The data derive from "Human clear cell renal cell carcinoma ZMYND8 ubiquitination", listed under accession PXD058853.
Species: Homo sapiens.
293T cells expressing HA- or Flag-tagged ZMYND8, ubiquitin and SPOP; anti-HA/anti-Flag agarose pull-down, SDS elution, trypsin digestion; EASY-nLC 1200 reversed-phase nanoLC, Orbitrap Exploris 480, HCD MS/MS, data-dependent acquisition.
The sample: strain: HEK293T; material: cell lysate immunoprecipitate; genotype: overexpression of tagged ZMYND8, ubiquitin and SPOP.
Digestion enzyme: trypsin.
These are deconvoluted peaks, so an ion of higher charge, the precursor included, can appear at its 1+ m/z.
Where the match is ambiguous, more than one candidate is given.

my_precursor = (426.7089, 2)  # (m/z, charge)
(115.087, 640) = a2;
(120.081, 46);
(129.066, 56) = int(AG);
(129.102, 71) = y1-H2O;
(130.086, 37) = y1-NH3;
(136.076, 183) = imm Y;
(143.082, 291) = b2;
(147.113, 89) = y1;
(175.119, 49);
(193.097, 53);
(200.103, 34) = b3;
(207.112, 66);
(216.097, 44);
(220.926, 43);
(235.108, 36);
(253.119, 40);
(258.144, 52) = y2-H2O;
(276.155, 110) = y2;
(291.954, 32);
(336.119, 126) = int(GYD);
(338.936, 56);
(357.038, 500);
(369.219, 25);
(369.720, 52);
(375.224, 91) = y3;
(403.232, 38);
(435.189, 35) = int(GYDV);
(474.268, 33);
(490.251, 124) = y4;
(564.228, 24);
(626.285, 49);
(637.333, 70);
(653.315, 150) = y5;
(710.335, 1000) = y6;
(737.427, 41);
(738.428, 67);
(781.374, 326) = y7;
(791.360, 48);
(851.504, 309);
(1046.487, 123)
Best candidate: AAGYDVEK (almost certain)
Mods: none | Error: +0.9 ppm | Intensity explained: 65% | Bond coverage: 7 of 7 | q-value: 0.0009 | Neutral mass: 851.403 Da | Cleavage: one end was not made by the enzyme